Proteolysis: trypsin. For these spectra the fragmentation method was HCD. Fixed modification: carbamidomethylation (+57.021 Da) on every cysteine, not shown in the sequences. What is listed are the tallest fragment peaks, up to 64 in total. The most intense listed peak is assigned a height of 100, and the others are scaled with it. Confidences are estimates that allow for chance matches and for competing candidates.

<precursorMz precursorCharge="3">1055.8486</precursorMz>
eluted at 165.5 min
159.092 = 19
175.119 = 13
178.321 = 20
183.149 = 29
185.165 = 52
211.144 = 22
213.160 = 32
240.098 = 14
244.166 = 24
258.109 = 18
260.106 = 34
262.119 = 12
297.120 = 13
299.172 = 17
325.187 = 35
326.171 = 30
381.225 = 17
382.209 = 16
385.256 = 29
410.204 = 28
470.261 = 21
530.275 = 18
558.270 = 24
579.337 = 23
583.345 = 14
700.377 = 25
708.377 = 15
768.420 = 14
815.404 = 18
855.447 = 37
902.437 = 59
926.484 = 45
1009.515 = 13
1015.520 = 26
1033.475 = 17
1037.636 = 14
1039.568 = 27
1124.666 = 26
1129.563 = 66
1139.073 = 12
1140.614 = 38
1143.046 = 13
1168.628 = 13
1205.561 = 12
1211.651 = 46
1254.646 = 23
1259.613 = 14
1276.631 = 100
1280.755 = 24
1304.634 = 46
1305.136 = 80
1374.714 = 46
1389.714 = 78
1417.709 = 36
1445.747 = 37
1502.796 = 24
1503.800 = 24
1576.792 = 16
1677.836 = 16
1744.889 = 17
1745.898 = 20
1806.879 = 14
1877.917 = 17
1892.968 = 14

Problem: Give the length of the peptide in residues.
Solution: Its length is 29 residues.

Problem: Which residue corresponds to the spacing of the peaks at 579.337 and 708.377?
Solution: Here the gap is 129.040, a match for glutamate (E) with its residue mass of 129.043.

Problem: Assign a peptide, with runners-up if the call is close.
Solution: MQAGGLPINWGYAETMAYATLAFEGHPIR (confidence 99%)

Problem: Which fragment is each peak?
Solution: 159.092 is Imm-W | 175.119 is y1 | 260.106 is b2 | 299.172 is internal AGGL | 325.187 is internal PIN | 385.256 is y3 | 530.275 is a6 | 558.270 is b6 | 579.337 is y5 | 708.377 is y6 | 855.447 is y7 | 926.484 is y8 | 1039.568 is y9 | 1140.614 is y10 | 1211.651 is y11 | 1304.634 is y23++ | 1305.136 is y23++ iso1 | 1374.714 is y12 | 1445.747 is y13 | 1576.792 is y14 | 1677.836 is y15 | 1806.879 is y16 | 1877.917 is y17

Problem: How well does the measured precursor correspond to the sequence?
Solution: The m/z should be 1055.8477 in theory, so the error is +0.9 ppm.

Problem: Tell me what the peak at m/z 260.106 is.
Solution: The annotation at m/z 260.106 is b2, which stands for the first 2 residues (MQ), charge 1+.

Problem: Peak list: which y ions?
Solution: y1, y3, y5, y6, y7, y8, y9, y10, y11, y12, y13, y14, y15, y16, y17 and y23.

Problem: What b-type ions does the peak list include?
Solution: b2 and b6.